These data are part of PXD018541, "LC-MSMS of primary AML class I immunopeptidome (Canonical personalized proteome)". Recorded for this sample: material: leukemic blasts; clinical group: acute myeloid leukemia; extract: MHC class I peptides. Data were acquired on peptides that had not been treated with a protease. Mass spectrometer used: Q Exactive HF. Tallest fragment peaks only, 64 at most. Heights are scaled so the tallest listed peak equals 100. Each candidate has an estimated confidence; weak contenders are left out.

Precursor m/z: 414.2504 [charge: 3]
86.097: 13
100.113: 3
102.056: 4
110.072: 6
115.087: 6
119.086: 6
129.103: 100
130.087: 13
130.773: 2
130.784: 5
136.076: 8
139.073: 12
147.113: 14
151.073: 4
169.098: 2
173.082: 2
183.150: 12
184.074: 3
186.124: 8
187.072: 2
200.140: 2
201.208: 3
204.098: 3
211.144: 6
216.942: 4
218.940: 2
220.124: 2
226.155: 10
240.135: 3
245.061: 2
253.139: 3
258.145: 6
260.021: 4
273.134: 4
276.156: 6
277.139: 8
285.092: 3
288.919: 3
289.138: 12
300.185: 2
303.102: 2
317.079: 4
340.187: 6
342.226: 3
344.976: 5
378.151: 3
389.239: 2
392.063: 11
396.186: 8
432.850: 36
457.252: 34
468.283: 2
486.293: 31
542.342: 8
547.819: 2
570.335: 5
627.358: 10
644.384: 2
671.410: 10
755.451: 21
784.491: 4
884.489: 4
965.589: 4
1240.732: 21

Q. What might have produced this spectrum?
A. RGKDIGKPIEK
Match confidence: 99%

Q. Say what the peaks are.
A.
Imm-L/I 86.097
Imm-E 102.056
y1-H2O 129.103
y1-NH3 130.087
y1 147.113
b4-H2O++ 220.124
y2-H2O 258.145
y2 276.156
PIE internal 340.187
b3 342.226
y3 389.239
b4 457.252
y4-H2O 468.283
y4 486.293
a5 542.342
b10++ 547.819
b5 570.335
b6 627.358
y6 671.410
b7 755.451
y7 784.491
b9 965.589
precursor 1240.732